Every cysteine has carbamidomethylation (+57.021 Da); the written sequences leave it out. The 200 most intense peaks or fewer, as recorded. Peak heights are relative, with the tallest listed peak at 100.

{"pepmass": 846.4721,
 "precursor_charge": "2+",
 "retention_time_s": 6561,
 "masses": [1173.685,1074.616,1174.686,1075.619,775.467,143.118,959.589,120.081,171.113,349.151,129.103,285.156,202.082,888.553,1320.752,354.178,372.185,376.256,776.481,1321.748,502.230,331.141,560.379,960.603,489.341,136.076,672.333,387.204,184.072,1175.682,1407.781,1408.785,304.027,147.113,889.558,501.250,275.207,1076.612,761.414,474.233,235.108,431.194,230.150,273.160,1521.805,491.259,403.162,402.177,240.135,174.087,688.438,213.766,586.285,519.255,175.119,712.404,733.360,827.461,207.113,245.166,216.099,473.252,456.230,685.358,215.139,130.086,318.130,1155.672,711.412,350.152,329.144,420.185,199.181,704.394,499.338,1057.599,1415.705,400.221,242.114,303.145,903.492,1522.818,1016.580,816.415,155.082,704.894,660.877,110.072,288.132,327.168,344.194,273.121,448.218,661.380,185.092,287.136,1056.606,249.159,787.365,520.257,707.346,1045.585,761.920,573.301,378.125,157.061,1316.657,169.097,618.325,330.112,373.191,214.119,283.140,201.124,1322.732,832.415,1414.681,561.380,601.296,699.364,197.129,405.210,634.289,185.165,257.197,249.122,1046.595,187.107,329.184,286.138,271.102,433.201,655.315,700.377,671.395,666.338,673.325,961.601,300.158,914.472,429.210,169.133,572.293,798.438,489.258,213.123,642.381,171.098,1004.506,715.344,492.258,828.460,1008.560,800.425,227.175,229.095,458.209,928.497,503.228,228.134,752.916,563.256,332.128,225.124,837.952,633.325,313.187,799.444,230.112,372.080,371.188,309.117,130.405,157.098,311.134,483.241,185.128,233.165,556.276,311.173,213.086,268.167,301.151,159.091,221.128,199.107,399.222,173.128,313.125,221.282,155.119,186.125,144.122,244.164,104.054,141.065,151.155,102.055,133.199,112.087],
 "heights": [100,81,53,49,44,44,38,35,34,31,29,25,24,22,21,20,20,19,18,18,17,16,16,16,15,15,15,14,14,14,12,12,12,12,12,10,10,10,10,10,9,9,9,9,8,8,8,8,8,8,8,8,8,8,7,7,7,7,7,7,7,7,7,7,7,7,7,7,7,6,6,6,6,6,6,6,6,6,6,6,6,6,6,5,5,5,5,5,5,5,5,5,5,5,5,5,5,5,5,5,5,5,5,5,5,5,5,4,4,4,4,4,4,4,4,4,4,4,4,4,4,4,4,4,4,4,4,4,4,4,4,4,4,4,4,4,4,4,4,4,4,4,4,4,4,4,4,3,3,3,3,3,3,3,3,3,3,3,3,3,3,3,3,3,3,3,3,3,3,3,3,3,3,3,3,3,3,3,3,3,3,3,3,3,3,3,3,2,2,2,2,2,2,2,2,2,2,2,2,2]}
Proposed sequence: AVNSFVDAISQALTKK [high]
Elemental formula: C75H126N20O24; Error: +2.5 ppm; Intensity explained: 66%; From protein: DNA-binding protein HU (hup, A0AAI8QHU3); Observed mass: 1690.930 Da; Stretches of unproven order: A1-V2
Peak assignments:
imm(F): 120.081
y(1)-18: 129.103
y(1)-17: 130.086
a(2): 143.118
a(2) isotope: 144.122
y(1): 147.113
b(2): 171.113
int. IS-28: 173.128
int. NS-28: 174.087
int. NS-18: 184.072
int. AI: 185.128
int. VN-28: 186.125
int. LT-18: 197.129
int. IS: 201.124
int. NS: 202.082
int. SF-28: 207.113
int. VN: 214.119
int. LT: 215.139
int. SQ: 216.099
int. TK: 230.150
int. SF: 235.108
y(2)-18: 257.197
y(2): 275.207
int. VNS-18: 283.140
b(3): 285.156
int. VDA: 286.138
int. SQA: 287.136
int. DAI: 300.158
int. VNS: 301.151
int. ISQ-18: 311.173
int. QAL: 313.187
int. ISQ: 329.184
int. NSF-18: 331.141
a(4): 344.194
int. NSF: 349.151
int. NSF isotope: 350.152
b(4)-18: 354.178
b(4): 372.185
b(4) isotope: 373.191
y(3): 376.256
int. VDAI: 399.222
int. AISQ: 400.221
int. VNSF: 448.218
y(4): 489.341
a(5): 491.259
a(5) isotope: 492.258
b(5)-18: 501.250
b(5)-17: 502.230
b(5): 519.255
b(5) isotope: 520.257
y(5): 560.379
y(5) isotope: 561.380
b(6)-17: 601.296
b(6): 618.325
y(12)(2+): 660.877
y(12)(2+) isotope: 661.380
y(6): 688.438
y(13)(2+): 704.394
y(13)(2+) isotope: 704.894
b(7)-18: 715.344
b(7): 733.360
y(14)(2+): 761.414
y(14)(2+) isotope: 761.920
y(7): 775.467
b(8)-17: 787.365
p-17(2+): 837.952
y(8): 888.553
y(8) isotope: 889.558
y(9): 959.589
b(10): 1004.506
y(10)-18: 1056.606
y(10)-17: 1057.599
y(10): 1074.616
y(10) isotope: 1075.619
y(11)-18: 1155.672
y(11): 1173.685
y(11) isotope: 1174.686
y(11) 2nd isotope: 1175.682
y(12): 1320.752
y(12) isotope: 1321.748
y(13): 1407.781
y(13) isotope: 1408.785

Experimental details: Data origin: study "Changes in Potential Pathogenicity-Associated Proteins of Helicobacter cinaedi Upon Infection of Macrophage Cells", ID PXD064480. The analysed material came from Helicobacter cinaedi CCUG 18818 = ATCC BAA-847. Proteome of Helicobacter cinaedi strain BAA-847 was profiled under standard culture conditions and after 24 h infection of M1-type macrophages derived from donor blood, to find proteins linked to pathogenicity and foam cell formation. The protease used was trypsin. Data acquired on Q Exactive HF.